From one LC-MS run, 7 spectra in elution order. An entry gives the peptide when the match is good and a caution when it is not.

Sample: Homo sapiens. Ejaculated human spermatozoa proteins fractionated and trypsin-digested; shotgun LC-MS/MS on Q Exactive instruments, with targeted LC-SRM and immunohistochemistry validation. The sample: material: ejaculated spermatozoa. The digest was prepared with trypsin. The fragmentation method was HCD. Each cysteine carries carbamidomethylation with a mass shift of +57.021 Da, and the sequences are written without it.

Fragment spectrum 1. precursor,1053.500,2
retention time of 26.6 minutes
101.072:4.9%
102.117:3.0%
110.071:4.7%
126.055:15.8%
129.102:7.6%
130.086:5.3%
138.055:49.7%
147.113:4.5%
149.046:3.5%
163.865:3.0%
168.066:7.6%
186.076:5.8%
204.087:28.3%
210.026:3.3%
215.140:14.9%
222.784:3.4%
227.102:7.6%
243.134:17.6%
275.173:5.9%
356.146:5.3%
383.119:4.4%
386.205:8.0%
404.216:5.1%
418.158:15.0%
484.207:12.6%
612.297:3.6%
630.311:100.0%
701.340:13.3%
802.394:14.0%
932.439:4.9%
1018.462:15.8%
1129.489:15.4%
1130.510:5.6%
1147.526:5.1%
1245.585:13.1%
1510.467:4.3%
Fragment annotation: 147.113 (y(1) +K) | 275.173 (y(2) +Q) | 404.216 (y(3) +E) | 630.311 (y(5) +PE) | 701.340 (y(6) +A) | 802.394 (y(7) +T) | 1018.462 (y(9) +SE) | 1245.585 (y(11) +VQ) | 243.134 (b(2) +LE) | 129.102 (y(1)-H2O) | 130.086 (y(1)-NH3) | 386.205 (y(3)-H2O) | 612.297 (y(5)-H2O) | 1129.489 (y(10)-NH3) | 215.140 (a(2)) | 227.102 (PE internal) | 356.146 (PEE internal) | 418.158 (SSQD internal) | 484.207 (PEEQ internal) | 101.072 (Q immonium)
Peptide: LESSQDSLVQSETAPEEQK picked at isotope +1
P(correct): 90%
Molecular formula: C86H141N23O38
Observed mass: 2104.985 Da (M+1 peak)

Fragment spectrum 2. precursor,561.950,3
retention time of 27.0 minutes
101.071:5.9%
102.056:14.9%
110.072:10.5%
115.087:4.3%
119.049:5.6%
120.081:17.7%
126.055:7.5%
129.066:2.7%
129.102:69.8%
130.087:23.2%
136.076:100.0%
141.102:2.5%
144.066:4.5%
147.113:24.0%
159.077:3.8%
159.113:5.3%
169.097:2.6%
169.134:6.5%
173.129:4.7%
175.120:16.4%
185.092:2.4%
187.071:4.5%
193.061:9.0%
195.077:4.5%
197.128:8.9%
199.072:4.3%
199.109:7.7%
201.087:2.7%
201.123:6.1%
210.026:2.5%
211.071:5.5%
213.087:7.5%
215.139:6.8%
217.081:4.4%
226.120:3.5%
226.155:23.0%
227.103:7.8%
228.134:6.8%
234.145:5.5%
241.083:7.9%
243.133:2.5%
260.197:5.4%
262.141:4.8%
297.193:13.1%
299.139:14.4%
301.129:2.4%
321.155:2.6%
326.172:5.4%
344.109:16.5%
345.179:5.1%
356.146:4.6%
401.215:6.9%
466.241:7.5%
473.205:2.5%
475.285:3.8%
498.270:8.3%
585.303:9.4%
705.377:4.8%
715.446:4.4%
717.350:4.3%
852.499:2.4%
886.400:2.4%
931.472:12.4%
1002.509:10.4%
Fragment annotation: 147.113 (y(1) +K) | 234.145 (y(2) +S) | 475.285 (y(4) +IQ) | 705.377 (y(6) +ET) | 931.472 (y(8) +PE) | 466.241 (y(8)++) | 1002.509 (y(9) +A) | 344.109 (b(3) +(ac)-EGD) | 129.102 (y(1)-H2O) | 130.087 (y(1)-NH3) | 345.179 (y(3)-NH3) | 211.071 (b(2)-H2O) | 717.350 (b(13)-NH3++) | 144.066 (a(1)) | 201.087 (a(2)) | 297.193 (PKA internal) | 326.172 (DIP internal) | 356.146 (PEE internal) | 101.071 (Q immonium) | 102.056 (E immonium)
Peptide: (ac)-EGDIPKAPEETIQSK
P(correct): 90%
Molecular formula: C72H118N18O28
Observed mass: 1682.828 Da

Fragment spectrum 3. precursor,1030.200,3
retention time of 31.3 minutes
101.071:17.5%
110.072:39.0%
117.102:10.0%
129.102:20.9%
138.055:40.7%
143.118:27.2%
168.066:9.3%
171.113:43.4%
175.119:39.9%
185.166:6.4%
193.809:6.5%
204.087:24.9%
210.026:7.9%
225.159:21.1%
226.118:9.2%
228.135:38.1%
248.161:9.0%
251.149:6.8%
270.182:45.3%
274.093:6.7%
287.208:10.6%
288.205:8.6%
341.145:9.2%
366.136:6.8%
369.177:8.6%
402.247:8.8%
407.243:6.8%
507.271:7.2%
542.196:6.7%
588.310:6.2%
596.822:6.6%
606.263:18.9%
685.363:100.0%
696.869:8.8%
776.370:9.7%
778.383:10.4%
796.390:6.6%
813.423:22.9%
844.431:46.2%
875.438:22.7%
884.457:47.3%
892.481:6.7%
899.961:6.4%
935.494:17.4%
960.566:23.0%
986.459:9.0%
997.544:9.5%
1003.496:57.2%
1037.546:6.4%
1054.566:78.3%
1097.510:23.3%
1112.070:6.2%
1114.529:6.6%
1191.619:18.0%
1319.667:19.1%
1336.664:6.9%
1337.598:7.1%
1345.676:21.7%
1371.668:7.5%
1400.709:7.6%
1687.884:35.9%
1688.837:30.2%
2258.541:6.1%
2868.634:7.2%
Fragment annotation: 175.119 (y(1) +R) | 402.247 (y(3) +VQ) | 588.310 (y(5) +GE) | 685.363 (y(6) +P) | 813.423 (y(7) +Q) | 884.457 (y(8) +A) | 997.544 (y(9) +L) | 1054.566 (y(10) +G) | 1191.619 (y(11) +H) | 844.431 (y(16)++) | 1345.676 (y(26)++) | 171.113 (b(2) +GL) | 270.182 (b(3) +V) | 1003.496 (b(10)) | 796.390 (y(7)-NH3) | 1037.546 (y(10)-NH3) | 1336.664 (y(26)-H2O++) | 143.118 (a(2)) | 226.118 (QP internal) | 228.135 (VQ internal) | 341.145 (PGAD internal) | 369.177 (PGVD internal) | 407.243 (HGLV internal) | 606.263 (PGADQH internal) | 101.071 (Q immonium) | 110.072 (H immonium)
Peptide: GLVQPGADQHGLVQPGVDQHGLAQPGEVQR picked at isotope +1
P(correct): 90%
Molecular formula: C132H211N43O43
Observed mass: 3087.578 Da (M+1 peak)

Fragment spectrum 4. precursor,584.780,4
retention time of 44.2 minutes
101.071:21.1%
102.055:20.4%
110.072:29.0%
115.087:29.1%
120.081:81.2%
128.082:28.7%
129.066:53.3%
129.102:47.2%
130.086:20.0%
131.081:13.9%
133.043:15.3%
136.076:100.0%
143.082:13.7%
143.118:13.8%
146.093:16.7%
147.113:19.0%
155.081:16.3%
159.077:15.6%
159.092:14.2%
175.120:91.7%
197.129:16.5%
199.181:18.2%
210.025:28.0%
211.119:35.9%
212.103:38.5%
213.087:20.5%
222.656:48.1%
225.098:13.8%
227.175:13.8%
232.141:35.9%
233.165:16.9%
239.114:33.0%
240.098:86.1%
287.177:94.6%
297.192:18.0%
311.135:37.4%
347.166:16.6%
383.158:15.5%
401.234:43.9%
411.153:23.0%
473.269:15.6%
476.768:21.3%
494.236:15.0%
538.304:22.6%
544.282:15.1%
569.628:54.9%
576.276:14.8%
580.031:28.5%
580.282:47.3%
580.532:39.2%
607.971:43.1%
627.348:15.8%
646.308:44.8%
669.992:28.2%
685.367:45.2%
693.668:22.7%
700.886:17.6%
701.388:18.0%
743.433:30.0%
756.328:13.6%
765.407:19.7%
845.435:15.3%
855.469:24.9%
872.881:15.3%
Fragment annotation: 175.120 (y(1) +R) | 222.656 (y(3)++ +LR) | 287.177 (y(4)++ +E) | 401.234 (y(6)++ +LD) | 473.269 (y(11)+++) | 569.628 (y(13)+++ +CE) | 607.971 (y(14)+++ +D) | 646.308 (y(15)+++ +D) | 669.992 (y(16)+++ +A) | 693.668 (y(17)+++ +A) | 627.348 (y(10)-NH3++) | 700.886 (y(11)-NH3++) | 765.407 (y(12)-NH3++) | 240.098 (b(2)-H2O) | 311.135 (b(3)-H2O) | 383.158 (b(4)-NH3) | 102.055 (a(1)) | 580.282 (precursor-H2O++++) | 115.087 (AA-CO internal) | 143.082 (AA internal) | 101.071 (Q immonium) | 120.081 (F immonium) | 133.043 (C(cam) immonium) | 580.532 (precursor-H2O++++ isotope) | 701.388 (y(11)-NH3++ isotope)
Peptide: Q(deam)QAADDCEFLRAELDELRR
P(correct): 45%
Other candidates: QQ(deam)AADDCEFLRAELDELRR 35%; QQAADDCEFLRAELDELRR picked at isotope +1 15%
Observed mass: 2335.091 Da

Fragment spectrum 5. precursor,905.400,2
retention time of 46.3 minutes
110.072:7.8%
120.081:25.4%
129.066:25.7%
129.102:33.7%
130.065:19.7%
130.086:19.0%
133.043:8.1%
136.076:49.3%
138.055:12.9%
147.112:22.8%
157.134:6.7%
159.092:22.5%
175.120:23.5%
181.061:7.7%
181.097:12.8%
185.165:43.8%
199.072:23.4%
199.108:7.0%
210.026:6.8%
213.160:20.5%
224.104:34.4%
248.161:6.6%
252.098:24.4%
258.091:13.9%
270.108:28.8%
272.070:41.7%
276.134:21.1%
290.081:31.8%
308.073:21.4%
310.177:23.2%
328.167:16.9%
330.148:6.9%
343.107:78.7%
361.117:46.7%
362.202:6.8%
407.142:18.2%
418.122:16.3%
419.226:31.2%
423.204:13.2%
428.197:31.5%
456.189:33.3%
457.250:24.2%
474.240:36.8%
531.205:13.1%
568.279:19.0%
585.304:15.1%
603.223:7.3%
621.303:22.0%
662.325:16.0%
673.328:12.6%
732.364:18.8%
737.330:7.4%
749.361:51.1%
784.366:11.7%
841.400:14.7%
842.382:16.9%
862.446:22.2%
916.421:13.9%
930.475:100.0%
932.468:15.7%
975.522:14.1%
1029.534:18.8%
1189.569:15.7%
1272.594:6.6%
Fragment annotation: 147.112 (y(1) +K) | 310.177 (y(2) +Y) | 457.250 (y(3) +F) | 585.304 (y(4) +Q) | 732.364 (y(5) +F) | 930.475 (y(7) +PT) | 1029.534 (y(8) +V) | 1189.569 (y(9) +C) | 290.081 (b(2) +EC) | 361.117 (b(3) +A) | 129.102 (y(1)-H2O) | 130.086 (y(1)-NH3) | 568.279 (y(4)-NH3) | 272.070 (b(2)-H2O) | 343.107 (b(3)-H2O) | 456.189 (b(4)-H2O) | 603.223 (b(5)-H2O) | 181.097 (PT-H2O internal) | 199.108 (PT internal) | 276.134 (FQ internal) | 308.073 (M(ox)C internal) | 407.142 (M(ox)CV internal) | 423.204 (FQF internal) | 621.303 (PTFQF internal) | 784.366 (PTFQFY internal) | 120.081 (F immonium) | 133.043 (C(cam) immonium) | 136.076 (Y immonium)
Peptide: ECAIM(ox)CVPTFQFYK
P(correct): 90%
Molecular formula: C81H120N18O23S3
Observed mass: 1808.785 Da

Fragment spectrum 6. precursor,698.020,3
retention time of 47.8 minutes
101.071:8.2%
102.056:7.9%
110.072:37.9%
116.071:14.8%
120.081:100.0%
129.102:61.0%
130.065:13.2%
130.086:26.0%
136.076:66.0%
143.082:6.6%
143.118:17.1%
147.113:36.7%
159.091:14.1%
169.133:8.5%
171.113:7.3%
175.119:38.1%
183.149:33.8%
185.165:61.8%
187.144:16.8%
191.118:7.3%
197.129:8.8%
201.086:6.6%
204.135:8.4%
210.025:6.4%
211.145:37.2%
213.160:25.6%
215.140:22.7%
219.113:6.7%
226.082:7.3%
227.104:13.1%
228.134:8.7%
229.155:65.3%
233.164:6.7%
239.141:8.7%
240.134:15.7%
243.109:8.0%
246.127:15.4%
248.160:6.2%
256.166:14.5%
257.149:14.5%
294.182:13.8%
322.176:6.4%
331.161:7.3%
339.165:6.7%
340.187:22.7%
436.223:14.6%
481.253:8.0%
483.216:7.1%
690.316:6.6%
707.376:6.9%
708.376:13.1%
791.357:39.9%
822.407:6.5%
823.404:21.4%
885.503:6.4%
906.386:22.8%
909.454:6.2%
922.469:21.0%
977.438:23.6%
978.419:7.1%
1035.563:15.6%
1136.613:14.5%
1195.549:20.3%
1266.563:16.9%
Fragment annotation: 175.119 (y(1) +R) | 690.316 (y(5)) | 791.357 (y(6) +T) | 906.386 (y(7) +D) | 977.438 (y(8) +A) | 1195.549 (y(10) +AF) | 1266.563 (y(11) +A) | 213.160 (b(2) +VL) | 185.165 (a(2)) | 256.166 (LAA internal) | 101.071 (Q immonium) | 110.072 (H immonium) | 120.081 (F immonium)
Peptide: VLGSLQNLAAFADTFHCAR picked at isotope +1
P(correct): 90%
Molecular formula: C92H143N27O27S
Observed mass: 2091.038 Da (M+1 peak)

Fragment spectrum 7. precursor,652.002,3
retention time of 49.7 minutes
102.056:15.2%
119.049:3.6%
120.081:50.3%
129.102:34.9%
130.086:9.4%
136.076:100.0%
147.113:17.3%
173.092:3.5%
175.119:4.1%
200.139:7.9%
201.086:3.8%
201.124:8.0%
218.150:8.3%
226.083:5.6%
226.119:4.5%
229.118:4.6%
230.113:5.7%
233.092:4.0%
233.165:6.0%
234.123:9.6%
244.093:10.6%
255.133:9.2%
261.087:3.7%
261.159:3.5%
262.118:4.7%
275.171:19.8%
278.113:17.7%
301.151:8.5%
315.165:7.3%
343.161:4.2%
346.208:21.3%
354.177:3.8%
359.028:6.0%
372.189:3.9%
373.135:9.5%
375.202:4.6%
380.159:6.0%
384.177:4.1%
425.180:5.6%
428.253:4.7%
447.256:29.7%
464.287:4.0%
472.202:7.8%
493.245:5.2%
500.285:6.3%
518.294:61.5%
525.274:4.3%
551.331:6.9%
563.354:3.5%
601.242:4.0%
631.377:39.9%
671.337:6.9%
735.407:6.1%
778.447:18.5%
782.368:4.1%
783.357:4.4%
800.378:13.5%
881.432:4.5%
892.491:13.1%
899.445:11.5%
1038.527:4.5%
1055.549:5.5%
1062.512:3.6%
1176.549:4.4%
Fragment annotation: 147.113 (y(1) +K) | 218.150 (y(2) +A) | 275.171 (y(3) +G) | 346.208 (y(4) +A) | 447.256 (y(5) +T) | 518.294 (y(6) +A) | 631.377 (y(7) +L) | 778.447 (y(8) +F) | 892.491 (y(9) +N) | 1055.549 (y(10) +Y) | 200.139 (b(2) +AK) | 315.165 (b(3) +D) | 428.253 (b(4) +I) | 671.337 (b(6) +NQ(deam)) | 800.378 (b(7) +E) | 899.445 (b(8) +V) | 1062.512 (b(9) +Y) | 1176.549 (b(10) +N) | 129.102 (y(1)-H2O) | 130.086 (y(1)-NH3) | 201.124 (y(2)-NH3) | 500.285 (y(6)-H2O) | 1038.527 (y(10)-NH3) | 782.368 (b(7)-H2O) | 783.357 (b(7)-NH3) | 881.432 (b(8)-H2O) | 173.092 (AT internal) | 229.118 (DI internal) | 230.113 (TAG internal) | 233.165 (FL-CO internal) | 234.123 (NF-CO internal) | 244.093 (NQ(deam) internal) | 261.159 (FL internal) | 262.118 (NF internal) | 278.113 (YN internal) | 301.151 (ATAG internal) | 343.161 (DIN internal) | 373.135 (NQ(deam)E internal) | 375.202 (NFL internal) | 425.180 (YNF internal) | 472.202 (DINQ(deam) internal) | 102.056 (E immonium) | 120.081 (F immonium) | 136.076 (Y immonium)
Peptide: AKDINQ(deam)EVYNFLATAGAK
P(correct): 55%
Other candidates: AKDIN(deam)QEVYNFLATAGAK 45%
Positional isomers that this scan does not fully resolve.
Observed mass: 1952.984 Da